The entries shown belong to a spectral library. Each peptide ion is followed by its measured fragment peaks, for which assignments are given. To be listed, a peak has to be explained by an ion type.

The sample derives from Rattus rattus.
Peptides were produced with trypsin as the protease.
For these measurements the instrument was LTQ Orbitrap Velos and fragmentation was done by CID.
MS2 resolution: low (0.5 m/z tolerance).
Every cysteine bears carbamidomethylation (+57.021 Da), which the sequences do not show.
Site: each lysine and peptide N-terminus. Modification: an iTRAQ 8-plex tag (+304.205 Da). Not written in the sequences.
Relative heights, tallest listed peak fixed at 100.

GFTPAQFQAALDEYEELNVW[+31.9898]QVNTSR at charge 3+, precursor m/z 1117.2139
(362.4, 18) [b1]
(363.3, 19) [y3]
(459.3, 18) [y4-18]
(477.3, 30) [y4]
(509.3, 18) [b2]
(511.3, 9) [y8^2]
(576.3, 53) [y5]
(577.3, 13) [y5 M+1]
(610.4, 31) [b3]
(611.4, 15) [b3 M+1]
(704.5, 36) [y6]
(878.6, 11) [a6]
(904.6, 10) [y7-18]
(905.6, 44) [y7-17]
(906.7, 50) [b6]
(907.6, 22) [b6 M+1]
(922.4, 100) [y7]
(1021.7, 26) [y8]
(1022.5, 16) [y8 M+1]
(1053.7, 28) [b7]
(1135.6, 79) [y9]
(1136.7, 60) [y9 M+1]
(1181.9, 24) [b8]
(1248.8, 16) [y10]
(1249.7, 11) [y10 M+1]
(1252.8, 36) [b9]
(1253.7, 13) [b9 M+1]
(1323.8, 26) [b10 or b20^2]
(1377.8, 13) [y11]
(1387.7, 11) [b21^2]
(1436.8, 60) [b11]
(1551.9, 16) [b12]
(1681.0, 24) [b13]
Probability correct: 90%

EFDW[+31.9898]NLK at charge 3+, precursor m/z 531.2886
(434.4, 22) [b1 or y1-17]
(451.4, 100) [y1]
(452.4, 12) [y1 M+1]
(457.9, 2) [b4^2]
(562.5, 6) [b6-18^2]
(564.4, 10) [y2]
(565.4, 2) [y2 M+1]
(571.4, 86) [b6^2]
(580.0, 4) [y6^2]
(581.3, 7) [b2]
(582.3, 1) [b2 M+1]
(661.5, 3) [y3-17]
(678.6, 7) [y3]
(679.4, 2) [y3 M+1]
(696.4, 6) [b3]
(697.4, 1) [b3 M+1]
(914.4, 3) [b4]
(1028.5, 16) [b5]
(1029.5, 7) [b5 M+1]
(1141.6, 3) [b6]
(1142.5, 1) [b6 M+1]
Probability correct: 90%